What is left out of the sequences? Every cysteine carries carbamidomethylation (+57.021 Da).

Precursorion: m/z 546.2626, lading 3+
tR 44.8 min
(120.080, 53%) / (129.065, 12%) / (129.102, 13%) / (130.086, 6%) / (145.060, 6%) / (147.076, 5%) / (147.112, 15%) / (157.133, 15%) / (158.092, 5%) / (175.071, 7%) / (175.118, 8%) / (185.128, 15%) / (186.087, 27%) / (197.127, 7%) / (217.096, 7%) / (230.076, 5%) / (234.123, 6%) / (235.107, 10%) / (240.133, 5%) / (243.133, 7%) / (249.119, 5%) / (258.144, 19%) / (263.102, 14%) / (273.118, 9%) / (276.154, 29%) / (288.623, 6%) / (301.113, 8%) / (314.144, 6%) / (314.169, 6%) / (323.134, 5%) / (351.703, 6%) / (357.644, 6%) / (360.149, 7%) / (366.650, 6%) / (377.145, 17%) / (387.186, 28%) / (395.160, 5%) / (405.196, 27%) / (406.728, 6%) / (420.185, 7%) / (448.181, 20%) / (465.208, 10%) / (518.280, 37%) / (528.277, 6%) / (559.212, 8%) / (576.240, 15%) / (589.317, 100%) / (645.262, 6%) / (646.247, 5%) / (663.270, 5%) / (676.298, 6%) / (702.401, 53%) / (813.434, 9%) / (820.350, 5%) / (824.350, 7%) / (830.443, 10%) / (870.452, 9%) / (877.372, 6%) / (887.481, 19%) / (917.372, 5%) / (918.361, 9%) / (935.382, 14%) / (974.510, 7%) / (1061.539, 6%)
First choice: FDNAQSSGQIAIEEK (very high)
Precursor error: -4.9 ppm | Backbone bonds with an ion: 12 of 14 | Precursor neutral mass: 1635.766 Da | Stretches of unproven order: F1-D2, G8-Q9
Ion assignments:
m/z 147.112: y1
m/z 276.154: y2
m/z 405.196: y3
m/z 518.280: y4
m/z 589.317: y5
m/z 702.401: y6
m/z 351.703: y6^2
m/z 887.481: y8
m/z 974.510: y9
m/z 1061.539: y10
m/z 263.102: b2
m/z 377.145: b3
m/z 448.181: b4
m/z 576.240: b5
m/z 663.270: b6
m/z 935.382: b9
m/z 129.102: y1-H2O
m/z 130.086: y1-NH3
m/z 258.144: y2-H2O
m/z 387.186: y3-H2O
m/z 813.434: y7-NH3
m/z 406.728: y7-H2O^2
m/z 870.452: y8-NH3
m/z 559.212: b5-NH3
m/z 645.262: b6-H2O
m/z 646.247: b6-NH3
m/z 917.372: b9-H2O
m/z 918.361: b9-NH3
m/z 235.107: a2
m/z 420.185: a4
m/z 145.060: internal SG
m/z 147.076: internal SS-CO
m/z 157.133: internal IA-CO
m/z 158.092: internal NA-CO
m/z 175.071: internal SS
m/z 185.128: internal IA
m/z 186.087: internal NA
m/z 230.076: internal DN
m/z 243.133: internal IE
m/z 273.118: internal SGQ
m/z 301.113: internal DNA
m/z 314.144: internal NAQ
m/z 314.169: internal AIE
m/z 360.149: internal QSSG
m/z 120.080: Imm-F

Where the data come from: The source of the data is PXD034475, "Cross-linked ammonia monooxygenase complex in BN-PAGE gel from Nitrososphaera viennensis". The sample under study is from Nitrososphaera viennensis EN76. Proteolysis was carried out with trypsin. Fragmentation: HCD; instrument: Q Exactive HF.